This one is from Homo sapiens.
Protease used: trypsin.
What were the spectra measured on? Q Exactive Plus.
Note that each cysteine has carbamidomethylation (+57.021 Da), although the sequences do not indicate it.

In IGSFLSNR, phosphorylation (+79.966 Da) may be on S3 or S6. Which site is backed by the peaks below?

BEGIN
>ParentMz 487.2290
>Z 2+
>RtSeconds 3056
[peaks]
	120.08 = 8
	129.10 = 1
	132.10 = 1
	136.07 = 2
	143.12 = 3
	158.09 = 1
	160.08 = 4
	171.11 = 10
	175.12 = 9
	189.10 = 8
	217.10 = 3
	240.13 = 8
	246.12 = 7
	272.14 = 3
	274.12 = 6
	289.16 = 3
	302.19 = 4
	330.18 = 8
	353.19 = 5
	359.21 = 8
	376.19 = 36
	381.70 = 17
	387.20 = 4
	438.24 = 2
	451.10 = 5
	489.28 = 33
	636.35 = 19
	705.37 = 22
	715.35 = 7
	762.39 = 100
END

S3 is the modified position, so the peptide reads IGS[Phospho]FLSNR. When tested against y3 at 376.19, y4 at 489.28 and y5 at 636.35, the placement at S3 holds and the placement at S6 does not.

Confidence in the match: 99%
Matched peaks: immonium F = 120.08, a2 = 143.12, y1-NH3 = 158.09, b2 = 171.11, y1 = 175.12, b3-H3PO4 = 240.13, y2-NH3 = 272.14, y2 = 289.16, y6-H3PO4²⁺ = 353.19, y3 = 376.19, y7-H3PO4²⁺ = 381.70, b4-H3PO4 = 387.20, prec-H3PO4²⁺ = 438.24, y4 = 489.28, y5 = 636.35, y6-H3PO4 = 705.37, y7-H3PO4 = 762.39